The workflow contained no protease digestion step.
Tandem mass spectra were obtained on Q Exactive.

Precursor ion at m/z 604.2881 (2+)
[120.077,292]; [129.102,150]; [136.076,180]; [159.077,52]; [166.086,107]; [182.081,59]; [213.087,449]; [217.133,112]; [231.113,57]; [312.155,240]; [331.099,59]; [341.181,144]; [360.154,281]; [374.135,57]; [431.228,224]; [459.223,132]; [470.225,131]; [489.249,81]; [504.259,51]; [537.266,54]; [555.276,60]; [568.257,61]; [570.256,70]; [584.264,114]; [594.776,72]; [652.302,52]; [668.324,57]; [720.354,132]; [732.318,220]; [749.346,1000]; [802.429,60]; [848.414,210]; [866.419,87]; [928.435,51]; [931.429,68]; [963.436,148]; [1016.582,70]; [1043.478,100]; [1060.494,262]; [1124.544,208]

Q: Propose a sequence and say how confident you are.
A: FPDVPDKENF
Match confidence: almost certain, 99%

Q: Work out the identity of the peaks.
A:
166.086	y1
213.087	internal PD
217.133	a2
312.155	internal PDV
341.181	internal PDK
360.154	b3
431.228	a4
459.223	b4
470.225	internal PDKE
537.266	y4
584.264	internal PDKEN
732.318	y6-NH3
749.346	y6
848.414	y7
928.435	b8
963.436	y8
1060.494	y9

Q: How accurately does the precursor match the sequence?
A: m/z (calc) = 604.2851; error = +4.9 ppm.

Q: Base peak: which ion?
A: The m/z 749.346 peak is y6, meaning the last 6 residues (PDKENF), charge 1+.

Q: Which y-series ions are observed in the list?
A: y1, y4, y6, y7, y8 and y9.

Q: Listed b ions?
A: b3, b4 and b8.